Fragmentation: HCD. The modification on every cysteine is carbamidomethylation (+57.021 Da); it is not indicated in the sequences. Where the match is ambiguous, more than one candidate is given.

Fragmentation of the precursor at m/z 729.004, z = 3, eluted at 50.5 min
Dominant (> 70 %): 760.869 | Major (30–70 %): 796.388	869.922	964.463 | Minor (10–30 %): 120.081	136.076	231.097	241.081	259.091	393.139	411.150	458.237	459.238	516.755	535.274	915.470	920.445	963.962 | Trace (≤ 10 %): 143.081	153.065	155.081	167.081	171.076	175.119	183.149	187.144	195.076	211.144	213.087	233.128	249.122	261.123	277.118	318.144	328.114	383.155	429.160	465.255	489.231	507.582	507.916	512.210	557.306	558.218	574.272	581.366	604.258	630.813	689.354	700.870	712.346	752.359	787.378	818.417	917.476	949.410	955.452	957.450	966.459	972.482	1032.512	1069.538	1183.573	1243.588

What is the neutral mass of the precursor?
2183.990 Da, found by subtracting 1.00728 from the m/z and multiplying the difference by 3.

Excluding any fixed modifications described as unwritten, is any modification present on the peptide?
None.

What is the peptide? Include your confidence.
EESTFAPYIDDLSEEQRR
Chance of being right: 0.99

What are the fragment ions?
760.869 y12++, 796.388 y13++, 869.922 y14++, 964.463 y16++ iso1, 231.097 a2, 963.962 y16++, 120.081 imm(F), 516.755 y8++, 920.445 y15++, 459.238 y7++, 136.076 imm(Y), 241.081 b2-H2O, 259.091 b2, 917.476 y7, 175.119 y1, 712.346 y11++, 429.160 b4-H2O, 752.359 y12-NH3++, 249.122 internal TF, 261.123 internal PY, 630.813 y10++, 604.258 internal PYIDD, 233.128 internal PY-CO, 574.272 y9++, 1032.512 y8, 955.452 y16-NH3++, 1243.588 y10-NH3, 489.231 internal PYID, 328.114 b3-H2O

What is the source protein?
Reticulon-1 (RTN1, Q16799), residues 256 to 273.

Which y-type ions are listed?
y1, y7, y8, y9, y10, y11, y12, y13, y14, y15 and y16.

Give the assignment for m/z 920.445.
You are looking at y15++ at m/z 920.445, which corresponds to the last 15 residues (TFAPYIDDLSEEQRR), charge 2+.

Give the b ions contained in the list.
b2.